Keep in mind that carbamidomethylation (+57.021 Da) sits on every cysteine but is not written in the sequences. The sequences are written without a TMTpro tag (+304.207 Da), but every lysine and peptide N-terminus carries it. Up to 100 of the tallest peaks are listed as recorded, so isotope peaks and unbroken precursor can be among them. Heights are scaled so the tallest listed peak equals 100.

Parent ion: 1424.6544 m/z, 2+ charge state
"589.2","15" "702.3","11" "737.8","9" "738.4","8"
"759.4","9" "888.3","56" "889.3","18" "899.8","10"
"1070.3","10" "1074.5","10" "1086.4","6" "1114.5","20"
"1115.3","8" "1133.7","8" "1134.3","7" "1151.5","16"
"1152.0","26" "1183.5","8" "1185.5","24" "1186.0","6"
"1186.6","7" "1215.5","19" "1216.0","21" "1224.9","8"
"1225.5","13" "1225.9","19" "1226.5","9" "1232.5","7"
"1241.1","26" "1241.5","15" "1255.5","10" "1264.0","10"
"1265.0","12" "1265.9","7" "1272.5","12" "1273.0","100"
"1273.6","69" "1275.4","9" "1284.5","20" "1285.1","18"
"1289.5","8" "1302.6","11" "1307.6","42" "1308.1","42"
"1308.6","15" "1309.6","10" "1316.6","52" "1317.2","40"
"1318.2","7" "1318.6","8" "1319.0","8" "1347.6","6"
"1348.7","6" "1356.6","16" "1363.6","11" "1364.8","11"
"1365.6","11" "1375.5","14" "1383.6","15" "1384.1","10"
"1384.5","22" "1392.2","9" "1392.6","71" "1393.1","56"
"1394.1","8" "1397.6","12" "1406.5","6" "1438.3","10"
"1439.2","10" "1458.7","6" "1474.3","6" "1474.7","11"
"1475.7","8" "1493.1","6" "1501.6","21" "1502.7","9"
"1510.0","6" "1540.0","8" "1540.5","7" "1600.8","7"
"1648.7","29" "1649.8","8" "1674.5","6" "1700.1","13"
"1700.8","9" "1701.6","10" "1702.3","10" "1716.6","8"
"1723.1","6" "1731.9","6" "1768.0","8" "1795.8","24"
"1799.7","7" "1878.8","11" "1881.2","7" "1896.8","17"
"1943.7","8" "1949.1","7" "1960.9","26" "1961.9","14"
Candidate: FHLGEPEASTQFM[+15.9949]TQNYQDSPT
P(correct): 0.99
Elemental formula: C118[13C]7H183N29[15N]2O43S
Matched intensity: 34%
Cleavages seen: 13 of 21
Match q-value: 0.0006
Organism: Macaca mulatta
Residues whose order the peaks leave open: F1-H2, P6-E7, T10-Q11, Q15-D19, P21-T22
Labelled peaks: b2 (589.2); b3 (702.3); b4 (759.4); b5 (888.3); b5 13C (889.3); a7 (1086.4); b7 (1114.5); b7 13C (1115.3); y10-NH3 (1183.5); b8 (1185.5); b9 (1272.5); b19++ (1273.0); b20++ (1316.6); y11 (1347.6); y11 13C (1348.7); y12-NH3 (1458.7); b11 (1501.6); b11 13C (1502.7); b12 (1648.7); b12 13C (1649.8); y15-H2O (1716.6); b13 (1795.8); b14-H2O (1878.8); b14 (1896.8); y17-NH3 (1943.7); y17 (1960.9); y17 13C (1961.9)

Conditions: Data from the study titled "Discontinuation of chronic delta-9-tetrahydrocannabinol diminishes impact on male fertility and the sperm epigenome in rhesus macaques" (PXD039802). The sample is from Macaca mulatta. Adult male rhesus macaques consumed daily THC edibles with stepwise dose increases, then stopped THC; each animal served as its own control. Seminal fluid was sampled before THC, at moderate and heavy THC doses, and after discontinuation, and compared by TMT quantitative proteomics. Conditions of this sample: run type: fraction series; material: seminal fluid; mixed conditions: pre-THC, moderate THC, heavy THC and post-discontinuation samples plus pooled reference. Protease for the digest: trypsin. The instrument used was Orbitrap Fusion. Fragment masses are of low resolution, good to about 0.5 m/z.